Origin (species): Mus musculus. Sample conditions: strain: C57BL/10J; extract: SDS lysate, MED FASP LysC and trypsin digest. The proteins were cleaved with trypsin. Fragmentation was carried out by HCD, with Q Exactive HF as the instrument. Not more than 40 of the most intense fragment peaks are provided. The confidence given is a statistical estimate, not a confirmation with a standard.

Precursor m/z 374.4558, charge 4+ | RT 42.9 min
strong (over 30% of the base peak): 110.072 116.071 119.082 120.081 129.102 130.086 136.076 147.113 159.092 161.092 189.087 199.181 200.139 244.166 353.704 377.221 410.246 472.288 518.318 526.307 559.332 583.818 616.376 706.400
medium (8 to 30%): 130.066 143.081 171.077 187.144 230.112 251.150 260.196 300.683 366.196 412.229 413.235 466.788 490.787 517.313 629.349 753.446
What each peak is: 110.072 -> immonium H, 129.102 -> y1-H2O, 130.086 -> y1-NH3, 147.113 -> y1, 200.139 -> a2, 377.221 -> y6++, 490.787 -> y8++, 526.307 -> y9++, 583.818 -> y10++, 616.376 -> y5, 753.446 -> y6
Interpretation: NLTDANIHELARK
Assignment confidence: near certain, 99%
Alternatives: -
Monoisotopic mass: 1493.7950 Da; Precursor mass error: -0.6 ppm; Backbone bonds with an ion: 6 of 12; Source protein: Vacuolar protein sorting-associated protein 4A (Vps4a, Q8VEJ9); Order not shown by the fragments: N1-T3, N6-I7, E9-R12